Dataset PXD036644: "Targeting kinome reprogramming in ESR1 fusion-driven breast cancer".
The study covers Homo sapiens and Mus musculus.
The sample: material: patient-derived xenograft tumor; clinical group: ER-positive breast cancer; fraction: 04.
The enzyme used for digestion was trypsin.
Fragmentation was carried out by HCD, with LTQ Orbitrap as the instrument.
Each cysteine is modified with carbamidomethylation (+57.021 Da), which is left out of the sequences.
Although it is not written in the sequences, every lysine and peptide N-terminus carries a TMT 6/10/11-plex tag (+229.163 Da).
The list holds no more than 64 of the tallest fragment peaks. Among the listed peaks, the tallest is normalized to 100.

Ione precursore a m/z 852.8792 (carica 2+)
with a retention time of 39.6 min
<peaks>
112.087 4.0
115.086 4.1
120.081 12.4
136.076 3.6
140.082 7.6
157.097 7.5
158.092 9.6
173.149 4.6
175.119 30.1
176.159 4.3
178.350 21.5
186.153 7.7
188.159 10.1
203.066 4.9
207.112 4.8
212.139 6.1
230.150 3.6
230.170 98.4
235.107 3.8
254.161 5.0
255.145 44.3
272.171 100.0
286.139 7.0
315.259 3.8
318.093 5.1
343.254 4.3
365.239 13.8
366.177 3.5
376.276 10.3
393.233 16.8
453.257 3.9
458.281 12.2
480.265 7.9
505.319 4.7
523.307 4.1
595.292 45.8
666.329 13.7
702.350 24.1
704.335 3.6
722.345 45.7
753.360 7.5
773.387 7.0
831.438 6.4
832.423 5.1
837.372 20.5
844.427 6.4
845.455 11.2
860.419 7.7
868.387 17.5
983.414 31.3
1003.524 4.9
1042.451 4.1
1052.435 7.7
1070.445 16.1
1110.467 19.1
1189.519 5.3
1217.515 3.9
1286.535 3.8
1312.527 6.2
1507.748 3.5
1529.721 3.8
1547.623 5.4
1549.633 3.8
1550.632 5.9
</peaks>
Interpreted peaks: 175.12 = y(1) +R; 272.17 = y(2) +P; 722.35 = y(6); 837.37 = y(7) +D; 1110.47 = y(10) +ASD; 1312.53 = y(12) +SD; 393.23 = b(1) +Y; 480.27 = b(2) +S; 595.29 = b(3) +D; 666.33 = b(4) +A; 753.36 = b(5) +S; 868.39 = b(6) +D; 983.41 = b(7) +D; 1070.45 = b(8) +S; 1217.52 = b(9) +F; 158.09 = y(1)-NH3; 254.16 = y(2)-H2O; 255.15 = y(2)-NH3; 704.34 = y(6)-H2O; 1052.44 = b(8)-H2O; 1286.54 = b(10)-H2O; 365.24 = a(1); 1042.45 = a(8); 1189.52 = a(9); 203.07 = internal SD; 207.11 = internal SF-CO; 235.11 = internal SF; 318.09 = internal SDD; 112.09 = imm. R-NH3; 120.08 = imm. F; 136.08 = imm. Y; 230.17 = cleaved tag
Likeliest peptide: YSDASDDSFSEPR
Probability correct: 0.99
Matched intensity: 73%; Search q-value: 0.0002; Taxon: Homo sapiens; Precursor neutral mass: 1703.744 Da; Order taken from the database: S10-E11
Likely also present: LDEDASPNEEK, charge 2, m/z 852.94; its peaks: 376.28 = y(1); 458.28 = b(2); 505.32 = y(2); 702.35 = b(4); 773.39 = b(5); 845.46 = y(5); 860.42 = b(6); 1003.52 = y(7)